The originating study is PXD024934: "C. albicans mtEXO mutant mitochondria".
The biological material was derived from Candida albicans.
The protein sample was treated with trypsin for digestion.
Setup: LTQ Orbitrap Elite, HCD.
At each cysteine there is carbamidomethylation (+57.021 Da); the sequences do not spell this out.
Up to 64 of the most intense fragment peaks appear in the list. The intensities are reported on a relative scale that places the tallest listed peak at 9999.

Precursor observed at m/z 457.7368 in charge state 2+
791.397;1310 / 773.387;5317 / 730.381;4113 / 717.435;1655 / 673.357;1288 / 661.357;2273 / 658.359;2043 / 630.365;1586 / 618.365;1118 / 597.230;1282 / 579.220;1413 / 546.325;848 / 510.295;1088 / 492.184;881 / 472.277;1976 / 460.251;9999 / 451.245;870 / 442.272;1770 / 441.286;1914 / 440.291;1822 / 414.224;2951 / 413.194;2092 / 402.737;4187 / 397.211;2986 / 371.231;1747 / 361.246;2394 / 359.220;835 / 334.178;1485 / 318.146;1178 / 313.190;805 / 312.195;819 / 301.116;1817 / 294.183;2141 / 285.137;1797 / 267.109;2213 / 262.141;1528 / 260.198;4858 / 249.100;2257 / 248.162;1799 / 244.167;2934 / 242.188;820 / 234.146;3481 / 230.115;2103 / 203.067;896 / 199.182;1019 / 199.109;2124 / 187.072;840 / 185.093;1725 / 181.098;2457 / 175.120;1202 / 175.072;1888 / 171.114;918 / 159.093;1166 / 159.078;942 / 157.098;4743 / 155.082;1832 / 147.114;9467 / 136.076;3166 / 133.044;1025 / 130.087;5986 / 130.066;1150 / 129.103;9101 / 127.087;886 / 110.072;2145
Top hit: SPGYIYSK
Certainty: 0.99
Alternatives: none in contention
Modifications: none | Molecular formula: C43H63N9O13 | Monoisotopic mass: 913.4545 Da | Precursor error: +4.9 ppm | Share of listed intensity explained: 36% | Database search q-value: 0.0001 | Observed mass: 913.459 Da | Order not shown by the fragments: none
Fragment assignments: 147.114 is y1, 234.146 is y2, 397.211 is y3, 510.295 is y4, 673.357 is y5, 730.381 is y6, 414.224 is y7²⁺, 185.093 is b2, 129.103 is y1-H2O, 130.087 is y1-NH3, 157.098 is a2, 318.146 is int(PGY), 334.178 is int(GYI), 136.076 is immonium Y